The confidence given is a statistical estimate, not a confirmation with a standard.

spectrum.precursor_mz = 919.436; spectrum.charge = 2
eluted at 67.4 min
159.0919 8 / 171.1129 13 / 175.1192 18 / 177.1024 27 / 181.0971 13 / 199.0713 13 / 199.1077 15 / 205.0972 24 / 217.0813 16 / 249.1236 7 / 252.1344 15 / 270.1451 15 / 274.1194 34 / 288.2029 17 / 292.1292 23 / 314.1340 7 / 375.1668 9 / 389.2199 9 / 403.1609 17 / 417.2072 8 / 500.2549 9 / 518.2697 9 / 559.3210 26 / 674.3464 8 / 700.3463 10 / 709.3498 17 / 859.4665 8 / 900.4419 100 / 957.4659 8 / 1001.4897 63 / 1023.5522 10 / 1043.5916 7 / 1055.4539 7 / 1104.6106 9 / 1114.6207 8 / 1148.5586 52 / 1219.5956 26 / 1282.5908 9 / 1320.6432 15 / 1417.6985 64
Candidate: GFSEPTAFTPEDAAELR
ID confidence: 0.99
Not ruled out: n/a
Bonds covered: 12 of 16
Source protein: ATP-grasp domain-containing protein (MXAN_0885, Q1DDX7)
Location: 234-250
Species: Myxococcus xanthus
Measured neutral mass: 1836.857 Da
Order taken from the database: G1-F2, P10-E11, A13-E15
Ion assignments: 175.1192 y1, 288.2029 y2, 559.3210 y5, 674.3464 y6, 900.4419 y8, 1001.4897 y9, 1148.5586 y10, 1219.5956 y11, 1320.6432 y12, 1417.6985 y13, 709.3498 y13(2+), 205.0972 b2, 292.1292 b3, 700.3463 y13-18(2+), 274.1194 b3-18, 403.1609 b4-18, 177.1024 a2, 171.1129 int PT-28, 181.0971 int PT-18, 199.0713 int SE-18, 199.1077 int PT, 217.0813 int SE, 249.1236 int FT, 252.1344 int PTA-18, 270.1451 int PTA, 314.1340 int SEP

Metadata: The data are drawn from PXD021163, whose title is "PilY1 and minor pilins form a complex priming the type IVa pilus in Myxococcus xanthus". Sample organism: Myxococcus xanthus DK 1622. Experimental condition: strain: DK1622 derivative. Proteins were subjected to digestion with trypsin. Data acquired on Q Exactive.